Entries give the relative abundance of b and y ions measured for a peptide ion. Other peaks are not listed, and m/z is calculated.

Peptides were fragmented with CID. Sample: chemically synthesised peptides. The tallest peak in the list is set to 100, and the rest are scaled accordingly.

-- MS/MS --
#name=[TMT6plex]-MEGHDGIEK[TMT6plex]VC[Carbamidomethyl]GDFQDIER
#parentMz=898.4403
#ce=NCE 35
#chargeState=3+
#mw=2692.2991
m/z;intensité (%);attribution
304.1616;2;y2
330.6692;1;y5^2+
361.2107;5;b1
400.1839;3;b5^2+
417.2456;24;y3
428.6947;3;b6^2+
490.2533;15;b2
532.2725;3;y4
547.2748;6;b3
549.7580;2;b8^2+
570.2429;2;y9^2+
619.7772;1;y10^2+
660.3311;3;y5
684.3337;8;b4
728.3870;17;b9^2+
777.9211;19;b10^2+
798.4061;17;y11^2+
799.3606;85;b5
807.3995;47;y6
856.3821;8;b6
857.9365;6;b11^2+
862.9274;15;y12^2+
886.4472;6;b12^2+
919.4694;2;y13^2+
922.4265;2;y7
943.9607;71;b13^2+
947.9802;100;y14^2+
969.4661;5;b7
979.4479;5;y8
1005.4937;8;y15^2+
1017.4949;4;b14^2+
1074.0231;3;y16^2+
1081.5242;3;b15^2+
1098.5087;8;b8
1102.5338;15;y17^2+
1139.4786;68;y9
1167.0551;8;y18^2+
1195.5797;4;b17^2+
1238.5470;7;y10
1260.1010;16;b18^2+
1455.7666;1;b9
1595.8049;1;y11
1894.9530;1;y14

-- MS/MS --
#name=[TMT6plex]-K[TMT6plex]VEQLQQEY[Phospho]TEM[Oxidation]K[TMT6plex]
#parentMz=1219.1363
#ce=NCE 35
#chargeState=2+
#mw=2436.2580
m/z;intensité (%);attribution
376.2757;22;y1
523.3112;23;y2
563.2405;2;y6^2+
587.4281;85;b1
592.8738;11;b6^2+
627.2698;6;y7^2+
652.3537;6;y3
686.4965;39;b2
691.2991;2;y8^2+
721.4244;7;b8^2+
753.4014;9;y4
815.5391;100;b3
842.9392;13;b9^2+
876.3917;4;y11^2+
893.4631;13;b10^2+
925.9258;15;y12^2+
943.5977;80;b4
957.9844;58;b11^2+
996.4311;46;y5
1031.5021;17;b12^2+
1056.6818;81;b5
1125.4736;13;y6
1184.7404;80;b6
1312.7990;25;b7
1381.5908;2;y8
1441.8416;69;b8
1494.6749;29;y9
1622.7334;7;y10
1684.8712;14;b9
1751.7760;12;y11
1785.9188;6;b10
1850.8445;22;y12
1914.9614;35;b11

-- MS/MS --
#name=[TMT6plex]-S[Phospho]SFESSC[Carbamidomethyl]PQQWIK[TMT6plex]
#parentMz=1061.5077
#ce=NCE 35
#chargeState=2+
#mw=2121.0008
m/z;intensité (%);attribution
376.2757;60;y1
397.1686;9;b1
484.2006;2;b2
489.3598;27;y2
514.8082;2;y6^2+
594.8235;1;y7^2+
631.2690;9;b3
675.4391;36;y3
681.8555;3;y9^2+
746.3768;2;y10^2+
760.3116;28;b4
803.4977;22;y4
819.9110;5;y11^2+
847.3436;4;b5
863.4270;3;y12^2+
931.5563;5;y5
934.3757;8;b6
1028.6090;100;y6
1094.4062;5;b7
1188.6396;26;y7
1275.6718;23;y8
1319.5177;8;b9
1362.7037;49;y9
1447.5762;10;b10
1491.7463;13;y10
1633.6555;7;b11
1638.8147;5;y11
1725.8468;15;y12
1746.7396;23;b12

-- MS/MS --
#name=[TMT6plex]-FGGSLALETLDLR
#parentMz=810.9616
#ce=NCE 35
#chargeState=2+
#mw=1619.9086
m/z;intensité (%);attribution
288.2030;59;y2
377.2386;7;b1
403.2299;2;y3
434.2601;3;b2
491.2816;3;b3
578.3136;8;b4
617.3617;17;y5
691.3976;12;b5
746.4043;3;y6
762.4348;23;b6
859.4883;6;y7
875.5188;16;b7
930.5255;8;y8
1004.5614;28;b8
1043.6095;5;y9
1105.6091;7;b9
1130.6416;3;y10
1187.6631;4;y11
1218.6931;5;b10
1244.6844;16;y12
1333.7201;100;b11
1446.8042;5;b12

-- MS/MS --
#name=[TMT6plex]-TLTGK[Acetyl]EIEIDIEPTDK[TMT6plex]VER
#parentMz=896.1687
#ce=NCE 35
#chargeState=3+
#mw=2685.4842
m/z;intensité (%);attribution
331.2179;6;b1
380.7476;50;y4^2+
386.7419;4;b5^2+
403.2299;1;y3
444.3019;9;b2
451.2632;10;b6^2+
507.8053;4;b7^2+
537.3113;49;y7^2+
545.3496;8;b3
572.3266;4;b8^2+
602.3711;16;b4
628.8686;5;b9^2+
658.3746;100;y9^2+
715.8881;12;y10^2+
742.9241;3;b11^2+
760.4879;15;y4
772.4766;41;b5
807.4454;5;b12^2+
836.9514;9;y12^2+
855.9718;10;b13^2+
875.5148;37;y5
901.5192;30;b6
958.0147;7;y14^2+
964.0091;2;b15^2+
976.5625;3;y6
1014.6033;27;b7
1043.0675;1;y15^2+
1071.5782;14;y16^2+
1073.6152;48;y7
1122.1021;12;y17^2+
1142.6381;6;b16^2+
1143.6459;32;b8
1178.6440;19;y18^2+
1202.6578;20;y8
1256.7300;43;b9
1315.7419;13;y9
1371.7568;40;b10
1430.7688;11;y10
1484.8409;5;b11
1543.8529;5;y11
1613.8835;9;b12
1672.8955;4;y12
1927.0109;8;b15

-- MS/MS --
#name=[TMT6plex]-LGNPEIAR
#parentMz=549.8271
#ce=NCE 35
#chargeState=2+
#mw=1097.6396
m/z;intensité (%);attribution
175.1190;18;y1
246.1561;3;y2
343.2543;16;b1
359.2401;53;y3
400.2757;7;b2
514.3187;46;b3
585.3355;21;y5
611.3714;2;b4
699.3784;5;y6
740.4140;100;b5
756.3999;48;y7
853.4981;35;b6
924.5352;37;b7

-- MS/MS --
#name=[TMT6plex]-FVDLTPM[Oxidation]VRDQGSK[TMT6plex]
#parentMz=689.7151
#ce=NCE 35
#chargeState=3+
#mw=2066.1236
m/z;intensité (%);attribution
591.3340;86;b3
631.8398;14;y9^2+
648.3878;14;y4
738.9057;100;y11^2+
805.4657;14;b5
846.4349;29;b13^2+
919.5159;14;y6

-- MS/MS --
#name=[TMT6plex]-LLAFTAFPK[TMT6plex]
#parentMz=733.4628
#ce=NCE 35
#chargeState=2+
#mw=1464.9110
m/z;intensité (%);attribution
343.2543;30;b1
376.2757;17;y1
456.3383;42;b2
470.2787;1;y6^2+
473.3285;100;y2
505.7972;8;y7^2+
527.3754;39;b3
562.3393;6;y8^2+
620.3969;46;y3
674.4438;37;b4
691.4340;31;y4
775.4915;22;b5
792.4817;28;y5
846.5287;38;b6
939.5501;30;y6
993.5970;57;b7
1010.5872;26;y7
1090.6498;2;b8
1123.6713;24;y8

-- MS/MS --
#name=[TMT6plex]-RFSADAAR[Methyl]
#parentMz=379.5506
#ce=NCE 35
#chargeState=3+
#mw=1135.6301
m/z;intensité (%);attribution
130.5895;100;y2^2+
189.1346;20;y1
193.6393;9;b1^2+
223.6215;7;y4^2+
259.1401;1;y5^2+
260.1717;11;y2
267.1735;4;b2^2+
302.6561;5;y6^2+
310.6895;2;b3^2+
331.2088;52;y3
346.2081;4;b4^2+
386.2713;2;b1
403.7216;54;b5^2+
439.2401;19;b6^2+
446.2358;28;y4
474.7587;37;b7^2+
517.2729;12;y5
533.3397;1;b2
604.3049;10;y6
751.3734;2;y7
877.4730;1;b6

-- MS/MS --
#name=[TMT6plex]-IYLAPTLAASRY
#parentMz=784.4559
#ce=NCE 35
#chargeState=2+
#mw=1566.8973
m/z;intensité (%);attribution
343.2543;45;b1
425.2143;2;y3
496.2514;4;y4
506.3176;54;b2
567.2885;5;y5
619.4017;63;b3
680.3726;12;y6
690.4388;87;b4
693.9189;60;b11^2+
878.4730;98;y8
888.5392;11;b6
949.5101;66;y9
1001.6233;9;b7
1062.5942;55;y10
1072.6604;14;b8
1143.6975;9;b9
1225.6576;100;y11
1230.7295;4;b10

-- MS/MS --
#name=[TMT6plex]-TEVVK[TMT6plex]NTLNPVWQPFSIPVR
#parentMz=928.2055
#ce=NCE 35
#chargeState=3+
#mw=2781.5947
m/z;intensité (%);attribution
331.2179;1;b1
371.2401;6;y3
460.2605;5;b2
484.3242;1;y4
508.3312;3;b5^2+
559.3289;4;b3
565.3113;7;y9^2+
571.3562;4;y5
615.8765;16;b7^2+
658.3973;10;b4
663.3719;8;y11^2+
672.4186;20;b8^2+
718.4246;2;y6
720.3933;11;y12^2+
729.4401;100;b9^2+
777.9664;9;b10^2+
815.4774;42;y7
827.4592;48;y14^2+
884.4807;1;y15^2+
920.5403;2;b12^2+
943.5359;13;y8
984.5696;41;b13^2+
1015.6552;2;b5
1063.1096;5;y16^2+
1106.6301;2;b15^2+
1112.6438;3;y17^2+
1129.6981;27;b6
1150.1461;4;b16^2+
1162.1780;7;y18^2+
1206.6882;3;b17^2+
1226.6993;6;y19^2+
1228.6837;4;y10
1230.7458;2;b7
1304.7488;5;b19^2+
1325.7365;40;y11
1343.8298;4;b8
1439.7794;15;y12
1457.8728;11;b9
1552.8634;4;y13
1653.9940;4;b11
1767.9541;2;y15
1840.0732;1;b12
1968.1318;1;b13

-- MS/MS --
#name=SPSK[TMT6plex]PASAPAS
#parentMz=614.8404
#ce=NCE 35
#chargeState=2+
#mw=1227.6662
m/z;intensité (%);attribution
274.1397;45;y3
345.1768;7;y4
399.2396;2;b6^2+
432.2089;2;y5
442.7556;1;b7^2+
478.2741;19;b8^2+
479.2820;4;y8^2+
503.2460;3;y6
522.7980;3;y9^2+
526.8005;15;b9^2+
562.3191;69;b10^2+
571.3243;10;y10^2+
600.2988;41;y7
629.3820;45;b4
726.4348;8;b5
797.4719;15;b6
884.5039;14;b7
955.5410;100;b8
957.5566;3;y8
1044.5887;2;y9

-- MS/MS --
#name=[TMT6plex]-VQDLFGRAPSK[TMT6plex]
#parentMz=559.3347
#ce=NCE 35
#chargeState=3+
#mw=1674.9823
m/z;intensité (%);attribution
280.6839;6;y3^2+
316.2025;1;y4^2+
329.2386;9;b1
376.2757;14;y1
394.2530;1;y5^2+
422.7637;2;y6^2+
457.2972;7;b2
463.3078;9;y2
496.2979;4;y7^2+
523.3032;53;b7^2+
552.8400;100;y8^2+
572.3242;87;b3
610.3535;7;y9^2+
631.3976;28;y4
650.8642;2;b10^2+
674.3828;26;y10^2+
685.4082;14;b4
832.4766;7;b5
889.4981;4;b6